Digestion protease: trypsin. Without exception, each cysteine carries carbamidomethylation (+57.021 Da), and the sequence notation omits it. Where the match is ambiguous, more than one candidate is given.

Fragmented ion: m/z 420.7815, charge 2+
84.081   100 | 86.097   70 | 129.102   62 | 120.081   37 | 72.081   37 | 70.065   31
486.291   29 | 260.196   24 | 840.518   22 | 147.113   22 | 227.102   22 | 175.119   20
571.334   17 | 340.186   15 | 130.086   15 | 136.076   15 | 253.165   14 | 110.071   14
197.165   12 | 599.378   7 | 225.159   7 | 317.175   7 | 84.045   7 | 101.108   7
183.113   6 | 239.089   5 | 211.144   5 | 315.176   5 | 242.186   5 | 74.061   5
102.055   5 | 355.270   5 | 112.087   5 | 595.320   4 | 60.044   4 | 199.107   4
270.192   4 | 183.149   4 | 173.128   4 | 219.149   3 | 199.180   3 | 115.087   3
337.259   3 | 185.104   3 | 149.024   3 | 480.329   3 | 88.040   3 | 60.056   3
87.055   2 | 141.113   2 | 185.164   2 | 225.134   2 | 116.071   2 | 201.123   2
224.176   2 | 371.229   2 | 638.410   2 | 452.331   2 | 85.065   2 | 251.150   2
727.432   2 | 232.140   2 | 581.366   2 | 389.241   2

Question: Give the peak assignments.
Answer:
Imm-P 70.065
Imm-E-H2O 84.045
Imm-K-NH3 84.081
Imm-L/I 86.097
a(1) 101.108
Imm-E 102.055
y(1)-H2O 129.102
y(1)-NH3 130.086
y(1) 147.113
b(2)-H2O 224.176
b(2)-NH3 225.159
b(2) 242.186
y(2) 260.196
b(3)-H2O 337.259
int. IPE 340.186
b(3) 355.270
y(3)-H2O 371.229
y(3) 389.241
y(4) 486.291
b(5) 581.366
y(5) 599.378

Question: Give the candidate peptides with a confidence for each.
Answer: KLIPELK
Probability correct: 0.99
Next best: none found

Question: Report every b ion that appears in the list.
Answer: b2, b3 and b5.